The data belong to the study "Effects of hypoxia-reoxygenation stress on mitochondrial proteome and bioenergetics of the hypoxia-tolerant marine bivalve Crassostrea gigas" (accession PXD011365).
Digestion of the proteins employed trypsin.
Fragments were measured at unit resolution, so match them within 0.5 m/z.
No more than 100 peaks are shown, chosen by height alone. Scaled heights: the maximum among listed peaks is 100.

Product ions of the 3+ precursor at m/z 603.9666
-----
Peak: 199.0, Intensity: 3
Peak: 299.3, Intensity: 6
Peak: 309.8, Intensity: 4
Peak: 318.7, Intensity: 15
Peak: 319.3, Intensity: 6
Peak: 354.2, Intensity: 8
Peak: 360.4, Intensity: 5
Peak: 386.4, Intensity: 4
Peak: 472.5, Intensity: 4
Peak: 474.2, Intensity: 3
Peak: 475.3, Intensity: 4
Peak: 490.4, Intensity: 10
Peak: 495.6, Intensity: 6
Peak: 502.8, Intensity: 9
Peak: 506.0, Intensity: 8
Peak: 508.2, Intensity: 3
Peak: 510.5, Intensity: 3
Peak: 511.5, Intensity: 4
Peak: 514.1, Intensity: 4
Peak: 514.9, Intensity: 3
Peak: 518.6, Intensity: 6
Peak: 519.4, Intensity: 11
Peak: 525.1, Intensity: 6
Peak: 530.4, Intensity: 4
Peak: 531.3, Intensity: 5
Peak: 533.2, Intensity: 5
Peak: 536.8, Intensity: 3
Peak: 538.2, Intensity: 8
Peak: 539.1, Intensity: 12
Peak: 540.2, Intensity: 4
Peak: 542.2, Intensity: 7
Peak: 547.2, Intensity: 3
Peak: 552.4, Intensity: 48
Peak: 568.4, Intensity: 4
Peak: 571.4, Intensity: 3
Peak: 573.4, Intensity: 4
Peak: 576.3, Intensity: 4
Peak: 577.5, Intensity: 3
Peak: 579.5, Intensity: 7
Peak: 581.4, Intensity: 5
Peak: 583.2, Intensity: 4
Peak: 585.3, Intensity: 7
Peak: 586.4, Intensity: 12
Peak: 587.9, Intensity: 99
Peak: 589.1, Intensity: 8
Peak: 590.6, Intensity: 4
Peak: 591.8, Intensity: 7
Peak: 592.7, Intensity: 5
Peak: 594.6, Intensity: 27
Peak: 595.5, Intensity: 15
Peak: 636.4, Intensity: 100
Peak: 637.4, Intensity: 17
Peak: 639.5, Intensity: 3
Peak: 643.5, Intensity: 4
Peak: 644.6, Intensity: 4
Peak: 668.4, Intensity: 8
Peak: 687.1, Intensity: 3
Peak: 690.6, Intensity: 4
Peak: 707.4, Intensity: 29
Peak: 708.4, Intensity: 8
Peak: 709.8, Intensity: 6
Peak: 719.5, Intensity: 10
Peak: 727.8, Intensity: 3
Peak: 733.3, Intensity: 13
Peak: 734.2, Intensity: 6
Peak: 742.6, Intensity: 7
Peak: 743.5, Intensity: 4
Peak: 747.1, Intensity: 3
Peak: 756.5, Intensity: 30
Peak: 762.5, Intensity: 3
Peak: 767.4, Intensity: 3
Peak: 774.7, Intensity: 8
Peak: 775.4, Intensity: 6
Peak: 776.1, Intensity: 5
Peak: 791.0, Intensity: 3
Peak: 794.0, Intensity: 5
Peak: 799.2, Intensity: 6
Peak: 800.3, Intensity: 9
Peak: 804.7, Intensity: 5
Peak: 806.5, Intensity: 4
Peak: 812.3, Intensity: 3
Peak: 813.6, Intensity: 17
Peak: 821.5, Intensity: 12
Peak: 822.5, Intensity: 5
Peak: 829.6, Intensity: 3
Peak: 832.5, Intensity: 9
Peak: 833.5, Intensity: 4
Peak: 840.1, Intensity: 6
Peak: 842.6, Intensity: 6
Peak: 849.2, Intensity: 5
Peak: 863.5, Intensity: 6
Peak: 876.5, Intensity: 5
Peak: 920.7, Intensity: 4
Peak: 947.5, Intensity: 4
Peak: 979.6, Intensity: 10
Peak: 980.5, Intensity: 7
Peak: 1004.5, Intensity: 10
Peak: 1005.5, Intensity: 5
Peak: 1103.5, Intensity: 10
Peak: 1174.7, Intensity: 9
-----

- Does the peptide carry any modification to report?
  Yes. Modification entry: oxidation on M17.

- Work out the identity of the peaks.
  299.3 = b3, 318.7 = y6²⁺, 502.8 = b10²⁺, 539.1 = y5, 540.2 = y5+i, 552.4 = b11²⁺, 587.9 = b12²⁺, 636.4 = y6 or b13²⁺, 707.4 = y7, 708.4 = y7+i, 756.5 = y15²⁺, 800.3 = b8, 806.5 = y8, 813.6 = y16²⁺, 832.5 = b17²⁺, 863.5 = y9, 947.5 = b9, 1004.5 = b10, 1005.5 = b10+i, 1103.5 = b11, 1174.7 = b12

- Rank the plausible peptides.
  AINPEAGFFGVAPGTSM[+15.9949]K
Assignment confidence: near certain

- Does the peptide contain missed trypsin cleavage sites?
  None were missed.

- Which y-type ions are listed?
  y5, y6, y7, y8, y9, y15 and y16.

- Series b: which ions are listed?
  b3, b8, b9, b10, b11, b12 and b17.